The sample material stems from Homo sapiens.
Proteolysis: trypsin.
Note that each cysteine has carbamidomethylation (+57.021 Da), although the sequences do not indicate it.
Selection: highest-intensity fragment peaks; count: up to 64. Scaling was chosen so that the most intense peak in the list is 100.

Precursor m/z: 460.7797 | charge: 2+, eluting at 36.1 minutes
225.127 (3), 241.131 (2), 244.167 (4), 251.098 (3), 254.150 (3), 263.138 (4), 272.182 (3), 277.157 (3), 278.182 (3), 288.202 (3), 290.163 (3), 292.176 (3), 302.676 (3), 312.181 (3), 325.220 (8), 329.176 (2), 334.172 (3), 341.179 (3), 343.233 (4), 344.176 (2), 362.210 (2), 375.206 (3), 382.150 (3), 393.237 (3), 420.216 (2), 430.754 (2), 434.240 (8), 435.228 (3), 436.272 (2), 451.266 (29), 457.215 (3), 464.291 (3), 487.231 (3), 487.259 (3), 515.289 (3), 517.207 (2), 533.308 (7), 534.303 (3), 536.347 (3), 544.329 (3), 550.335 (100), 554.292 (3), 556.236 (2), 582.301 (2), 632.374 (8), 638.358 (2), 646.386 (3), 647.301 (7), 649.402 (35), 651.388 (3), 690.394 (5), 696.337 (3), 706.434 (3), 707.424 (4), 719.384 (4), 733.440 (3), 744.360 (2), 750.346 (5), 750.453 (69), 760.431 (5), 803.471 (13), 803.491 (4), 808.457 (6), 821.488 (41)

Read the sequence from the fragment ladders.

The precursor at m/z 460.7797, charge 2+, has a neutral mass of 919.545 Da.

The y series is read from the C-terminus and starts from water plus a proton (19.018):
y2 288.202: +269.184 = a gap consistent with L/I + R
y3 451.266: +163.064 = Y
y4 550.335: +99.069 = V
y5 649.402: +99.067 = V
y6 750.453: +101.051 = T
y7 821.488: +71.035 = A
Between the last y ion and the whole peptide (MH+): 99.06 = V

That gives VATVVY{269.184}; these steps do not settle the rest.

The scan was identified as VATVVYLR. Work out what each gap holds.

269.184 Da is LR, whose residues add up to 269.185.
The whole peptide comes to 919.549 Da, against 919.545 measured.

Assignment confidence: confident, 99%
Fragment matches: 288.202 = y(2)+, 451.266 = y(3)+, 550.335 = y(4)+, 649.402 = y(5)+, 750.453 = y(6)+, 821.488 = y(7)+, 434.240 = y(3)-NH3+, 533.308 = y(4)-NH3+, 632.374 = y(5)-NH3+, 803.471 = y(7)-H2O+, 254.150 = b(3)-H2O+, 244.167 = a(3)+, 263.138 = int VY, 277.157 = int YL, 362.210 = int VVY